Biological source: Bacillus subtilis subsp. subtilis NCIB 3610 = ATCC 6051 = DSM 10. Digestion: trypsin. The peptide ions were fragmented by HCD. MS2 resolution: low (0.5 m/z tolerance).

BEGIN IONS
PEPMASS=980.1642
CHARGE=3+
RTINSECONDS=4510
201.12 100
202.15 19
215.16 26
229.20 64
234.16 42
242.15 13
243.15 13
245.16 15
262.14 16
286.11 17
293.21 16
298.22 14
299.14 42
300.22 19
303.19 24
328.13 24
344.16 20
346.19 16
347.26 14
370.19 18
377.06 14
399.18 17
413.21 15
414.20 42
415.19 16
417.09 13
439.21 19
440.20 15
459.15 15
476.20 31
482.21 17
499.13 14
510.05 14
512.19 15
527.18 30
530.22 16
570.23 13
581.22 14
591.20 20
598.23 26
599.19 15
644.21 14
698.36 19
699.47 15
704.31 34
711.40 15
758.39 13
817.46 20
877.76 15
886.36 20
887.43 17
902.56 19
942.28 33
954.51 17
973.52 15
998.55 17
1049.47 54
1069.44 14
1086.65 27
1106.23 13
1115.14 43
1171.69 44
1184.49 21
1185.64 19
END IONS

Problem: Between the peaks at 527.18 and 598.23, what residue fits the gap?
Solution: Measured gap 71.05 versus residue mass 71.04: a match to alanine (A).

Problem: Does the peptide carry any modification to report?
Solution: None to report.

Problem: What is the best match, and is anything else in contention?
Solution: DIGQLALMTIEVDQNIDDHILDELSK (0.99)

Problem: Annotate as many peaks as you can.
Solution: 201.12: a(2), 229.20: b(2), 234.16: y(2), 286.11: b(3), 414.20: b(4), 415.19: b(4) 13C, 459.15: y(4)-NH3, 476.20: y(4), 527.18: b(5), 570.23: a(6), 581.22: b(6)-NH3, 591.20: y(5), 598.23: b(6), 704.31: y(6), 711.40: b(7), 817.46: y(7), 877.76: b(16)++ or y(15)++, 942.28: y(16)++, 954.51: y(8), 998.55: y(17)++, 1049.47: y(18)++, 1069.44: y(9), 1184.49: y(10)

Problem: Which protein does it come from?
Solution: Probable L-serine dehydratase, beta chain (sdaAB, O34635), residues 183 to 208.

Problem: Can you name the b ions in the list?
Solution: b2, b3, b4, b5, b6 and b7.

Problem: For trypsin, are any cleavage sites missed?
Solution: No missed cleavages.